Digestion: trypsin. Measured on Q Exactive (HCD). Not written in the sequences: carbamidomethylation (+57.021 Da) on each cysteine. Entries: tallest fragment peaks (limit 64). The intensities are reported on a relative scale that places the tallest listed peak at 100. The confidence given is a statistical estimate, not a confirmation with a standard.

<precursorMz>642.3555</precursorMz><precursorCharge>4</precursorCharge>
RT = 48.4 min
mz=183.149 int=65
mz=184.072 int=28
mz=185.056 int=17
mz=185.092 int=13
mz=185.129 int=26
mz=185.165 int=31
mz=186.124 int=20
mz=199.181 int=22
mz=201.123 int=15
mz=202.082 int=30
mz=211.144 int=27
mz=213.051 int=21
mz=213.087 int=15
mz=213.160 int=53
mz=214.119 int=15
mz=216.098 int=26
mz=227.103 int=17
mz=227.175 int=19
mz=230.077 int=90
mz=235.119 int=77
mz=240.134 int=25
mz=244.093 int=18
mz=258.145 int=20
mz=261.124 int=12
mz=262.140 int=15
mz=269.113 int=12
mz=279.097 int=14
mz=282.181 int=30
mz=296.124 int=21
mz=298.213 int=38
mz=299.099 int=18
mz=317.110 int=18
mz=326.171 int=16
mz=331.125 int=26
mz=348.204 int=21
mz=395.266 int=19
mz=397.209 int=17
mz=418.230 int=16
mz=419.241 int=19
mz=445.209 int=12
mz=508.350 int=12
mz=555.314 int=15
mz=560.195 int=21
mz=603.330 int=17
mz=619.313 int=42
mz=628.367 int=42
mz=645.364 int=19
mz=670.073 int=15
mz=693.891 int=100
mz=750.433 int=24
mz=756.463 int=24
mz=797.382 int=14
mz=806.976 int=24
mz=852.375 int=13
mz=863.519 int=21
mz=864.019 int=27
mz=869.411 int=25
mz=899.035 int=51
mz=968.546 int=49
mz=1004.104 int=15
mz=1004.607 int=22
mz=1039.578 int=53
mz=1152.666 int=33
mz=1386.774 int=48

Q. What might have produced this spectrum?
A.
- NDSQDPIALLLPHIAPDKPLGVDK - 0.99

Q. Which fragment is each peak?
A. y13^2 693.891 | b2 230.077 | int(PH) 235.119 | int(PI-28) 183.149 | y10 1039.578 | y17^2 899.035 | y9 968.546 | y13 1386.774 | y6 628.367 | int(IAL) 298.213 | y11 1152.666 | a2 202.082 | int(PIA) 282.181 | y16^2+i 864.019 | int(PI) 211.144 | int(DSQ) 331.125 | int(IA) 185.129 | int(SQ) 216.098 | y14^2 750.433 | y15^2 806.976 | y7 756.463 | int(LL-28) 199.181 | y19^2+i 1004.607 | b2-17 213.051 | int(LPH) 348.204 | y16^2 863.519 | b5 560.195 | int(PIAL) 395.266 | int(PHIA) 419.241 | int(LL) 227.175 | y12^2 645.364 | int(QD) 244.093 | b3-18 299.099 | b3 317.110 | int(DPIA) 397.209 | int(DPI) 326.171 | y4 418.230 | int(DP) 213.087 | y19^2 1004.104 | y2 262.140 | int(DP-28) 185.092 | int(PIALL) 508.350

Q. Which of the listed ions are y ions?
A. y2, y4, y6, y7, y9, y10, y11, y12, y13, y14, y15, y16, y17 and y19.

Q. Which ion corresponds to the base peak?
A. For m/z 693.891, the assignment is y13^2: the last 13 residues (PHIAPDKPLGVDK), charge 2+.